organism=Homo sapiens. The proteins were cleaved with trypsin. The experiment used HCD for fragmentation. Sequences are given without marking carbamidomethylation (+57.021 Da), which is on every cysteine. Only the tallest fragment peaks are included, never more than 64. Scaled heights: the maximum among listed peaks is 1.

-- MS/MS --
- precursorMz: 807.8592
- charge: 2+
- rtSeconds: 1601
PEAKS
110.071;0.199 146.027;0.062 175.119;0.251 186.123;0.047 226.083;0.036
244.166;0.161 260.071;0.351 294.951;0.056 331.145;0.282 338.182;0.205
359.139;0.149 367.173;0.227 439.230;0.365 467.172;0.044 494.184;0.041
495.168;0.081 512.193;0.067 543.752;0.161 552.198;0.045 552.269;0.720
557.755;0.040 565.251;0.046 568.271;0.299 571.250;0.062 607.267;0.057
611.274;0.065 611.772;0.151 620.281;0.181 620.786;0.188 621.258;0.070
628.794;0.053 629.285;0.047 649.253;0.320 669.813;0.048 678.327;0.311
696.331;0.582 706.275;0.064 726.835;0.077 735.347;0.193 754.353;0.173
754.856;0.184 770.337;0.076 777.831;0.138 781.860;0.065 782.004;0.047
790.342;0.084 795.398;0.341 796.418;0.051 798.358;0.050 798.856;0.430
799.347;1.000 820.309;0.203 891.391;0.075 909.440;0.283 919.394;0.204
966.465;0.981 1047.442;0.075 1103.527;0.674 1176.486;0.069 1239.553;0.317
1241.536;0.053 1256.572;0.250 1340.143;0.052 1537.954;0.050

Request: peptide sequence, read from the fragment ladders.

The neutral mass calculated from the precursor m/z 807.8592 and charge 2+ is 1613.704 Da.

y ladder from the C-terminus, baseline water + proton = 19.018:
y1 175.119: +156.101 = R
y2 338.182: +163.063 = Y
y3 439.230: +101.048 = T
y4 568.271: +129.041 = E
y5 696.331: +128.060 = Q
y6 795.398: +99.067 = V
y7 909.440: +114.042 = N
y8 966.465: +57.025 = G
y9 1103.527: +137.062 = H
Gap from the last y ion to MH+: 511.18 = unidentified residues

We read the b series from the N-terminus, starting from a proton (1.007):
b? 512.193: +511.186 = unidentified residues
b? 649.253: +137.060 = H
b? 706.275: +57.022 = G
b? 820.309: +114.034 = N
b? 919.394: +99.085 = V
b? 1047.442: +128.048 = Q
b? 1176.486: +129.044 = E
Between the last b ion and the whole peptide (MH+ - H2O): 420.21 = unidentified residues

What the steps support is [511.186 Da]HGNVQETYR; they leave the rest open.

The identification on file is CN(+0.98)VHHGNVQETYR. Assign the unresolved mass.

511.186: C(+57.02)N(+0.98)VH, 511.185 by calculation
The whole peptide comes to 1613.700 Da, against 1613.704 measured.

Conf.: very high
Peak identities:
- prec-17^2, 799.347
- y8, 966.465
- y9^2, 552.269
- y9, 1103.527
- y5, 696.331
- prec-18^2, 798.856
- y3, 439.230
- y6, 795.398
- b5, 649.253
- y5-18, 678.327
- y4, 568.271
- y7, 909.440
- y1, 175.119
- y2, 338.182
- b8, 919.394
- b7, 820.309
- imm. H, 110.071
- y10^2, 620.786
- y9-17^2, 543.752
- b4-17, 495.168
- b9, 1047.442
- a8, 891.391
- a5, 621.258
- b10, 1176.486
- b4, 512.193
- b6, 706.275
- b4-18, 494.184